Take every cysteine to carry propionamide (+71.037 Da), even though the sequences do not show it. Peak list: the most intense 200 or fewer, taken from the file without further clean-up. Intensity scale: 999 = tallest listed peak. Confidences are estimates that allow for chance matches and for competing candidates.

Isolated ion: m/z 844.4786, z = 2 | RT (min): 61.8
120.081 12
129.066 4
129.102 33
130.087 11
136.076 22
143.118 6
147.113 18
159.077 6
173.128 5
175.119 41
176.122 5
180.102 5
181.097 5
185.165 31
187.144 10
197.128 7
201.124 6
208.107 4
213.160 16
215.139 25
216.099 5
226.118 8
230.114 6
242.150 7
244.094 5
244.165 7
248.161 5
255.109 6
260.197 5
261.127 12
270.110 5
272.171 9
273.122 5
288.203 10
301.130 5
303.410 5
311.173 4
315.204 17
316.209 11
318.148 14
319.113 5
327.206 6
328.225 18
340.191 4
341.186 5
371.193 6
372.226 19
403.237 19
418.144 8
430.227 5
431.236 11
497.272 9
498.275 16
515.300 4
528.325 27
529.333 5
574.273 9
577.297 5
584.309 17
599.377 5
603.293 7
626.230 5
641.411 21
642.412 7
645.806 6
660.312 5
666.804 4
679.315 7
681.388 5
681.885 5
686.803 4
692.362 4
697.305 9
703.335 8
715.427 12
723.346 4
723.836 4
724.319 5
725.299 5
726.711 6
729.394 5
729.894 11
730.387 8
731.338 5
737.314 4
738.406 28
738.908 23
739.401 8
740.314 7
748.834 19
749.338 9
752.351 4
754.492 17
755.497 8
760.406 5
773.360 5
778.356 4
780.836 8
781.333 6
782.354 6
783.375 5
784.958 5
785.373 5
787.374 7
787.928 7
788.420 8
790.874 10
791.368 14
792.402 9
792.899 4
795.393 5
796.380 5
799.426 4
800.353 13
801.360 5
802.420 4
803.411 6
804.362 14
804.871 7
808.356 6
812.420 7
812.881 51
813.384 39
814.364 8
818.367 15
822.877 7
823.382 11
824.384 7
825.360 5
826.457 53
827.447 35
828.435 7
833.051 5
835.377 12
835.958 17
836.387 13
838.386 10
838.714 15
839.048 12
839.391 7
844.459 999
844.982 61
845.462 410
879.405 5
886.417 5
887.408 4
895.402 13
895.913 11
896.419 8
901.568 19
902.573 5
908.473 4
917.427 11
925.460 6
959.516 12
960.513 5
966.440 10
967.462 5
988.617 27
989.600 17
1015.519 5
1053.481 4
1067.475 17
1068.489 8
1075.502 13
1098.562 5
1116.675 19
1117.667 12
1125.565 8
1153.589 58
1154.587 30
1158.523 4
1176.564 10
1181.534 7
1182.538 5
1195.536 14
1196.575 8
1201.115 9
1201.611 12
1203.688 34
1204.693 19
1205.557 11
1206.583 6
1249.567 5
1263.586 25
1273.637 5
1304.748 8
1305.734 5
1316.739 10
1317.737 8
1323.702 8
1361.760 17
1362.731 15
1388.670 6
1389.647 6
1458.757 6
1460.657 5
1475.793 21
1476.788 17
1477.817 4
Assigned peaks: 147.113 (y1 +K), 372.226 (y3 +PQ), 528.325 (y4 +R), 641.411 (y5 +I), 754.492 (y6 +I), 901.568 (y7 +F), 1116.675 (y9 +QS), 1203.688 (y10 +S), 1304.748 (y11 +T), 1361.760 (y12 +G), 681.388 (y12++), 1475.793 (y13 +N), 738.406 (y13++), 787.928 (y14++ +V), 213.160 (b2 +LV), 327.206 (b3 +N), 1316.739 (b12), 129.102 (y1-H2O), 130.087 (y1-NH3), 1458.757 (y13-NH3), 729.394 (y13-H2O++), 729.894 (y13-NH3++), 917.427 (b9-NH3), 185.165 (a2), 835.958 (parent-NH3++), 255.109 (int NGT-H2O), 273.122 (int NGT), 120.081 (imm. F), 529.333 (y4 isotope), 642.412 (y5 isotope), 681.885 (y12++ isotope), 738.908 (y13++ isotope), 755.497 (y6 isotope), 902.573 (y7 isotope), 1204.693 (y10 isotope), 1317.737 (b12 isotope), 1476.788 (y13 isotope)
Match: LVNGTSQSFIIRPQK (prob. 99%)
Modifications: none | Formula: C75H126N22O22 | Bonds covered: 12 of 14 | Species: Homo sapiens | Observed mass: 1686.943 Da

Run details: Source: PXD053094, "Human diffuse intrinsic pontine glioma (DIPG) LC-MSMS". Sample organism: Homo sapiens. Sample conditions: material: anti-Flag immunoprecipitate from whole-cell lysate; extract: Flag affinity pull-down, SDS-PAGE gel bands. The protein sample was treated with trypsin for digestion. Instrument = Q Exactive HF; fragmentation = HCD.